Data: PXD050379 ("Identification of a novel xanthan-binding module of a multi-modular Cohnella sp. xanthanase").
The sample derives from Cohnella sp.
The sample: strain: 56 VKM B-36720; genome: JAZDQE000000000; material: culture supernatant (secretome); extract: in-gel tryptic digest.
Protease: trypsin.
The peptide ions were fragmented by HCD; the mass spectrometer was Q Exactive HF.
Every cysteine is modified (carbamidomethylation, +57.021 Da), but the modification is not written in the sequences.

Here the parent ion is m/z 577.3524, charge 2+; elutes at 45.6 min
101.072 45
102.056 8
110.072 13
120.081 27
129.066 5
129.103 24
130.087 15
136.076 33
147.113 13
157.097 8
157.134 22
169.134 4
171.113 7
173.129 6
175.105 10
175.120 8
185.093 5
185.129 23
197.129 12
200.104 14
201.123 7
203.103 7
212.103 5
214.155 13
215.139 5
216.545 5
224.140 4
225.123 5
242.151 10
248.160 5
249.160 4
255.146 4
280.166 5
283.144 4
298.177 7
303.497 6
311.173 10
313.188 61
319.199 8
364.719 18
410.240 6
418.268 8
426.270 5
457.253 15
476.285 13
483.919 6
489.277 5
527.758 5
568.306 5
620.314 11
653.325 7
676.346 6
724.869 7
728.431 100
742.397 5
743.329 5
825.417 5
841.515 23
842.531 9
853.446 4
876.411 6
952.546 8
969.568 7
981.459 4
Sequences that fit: {"LAQLPNVVATK": "99%"}
Modified residues: none
Molecular formula: C52H92N14O15
Error: +3.1 ppm
Cleavages seen: 7 of 10
Fragment assignments: 147.11 -> y1 | 248.16 -> y2 | 319.20 -> y3 | 418.27 -> y4 | 728.43 -> y7 | 364.72 -> y7 2+ | 841.52 -> y8 | 969.57 -> y9 | 185.13 -> b2 | 313.19 -> b3 | 426.27 -> b4 | 129.10 -> y1-H2O | 130.09 -> y1-NH3 | 952.55 -> y9-NH3 | 476.29 -> y9-H2O 2+ | 157.13 -> a2 | 171.11 -> VA internal | 200.10 -> AQ internal | 212.10 -> PN internal | 214.16 -> QL-CO internal | 242.15 -> QL internal | 311.17 -> PNV internal | 410.24 -> AQLP internal | 101.07 -> imm(Q)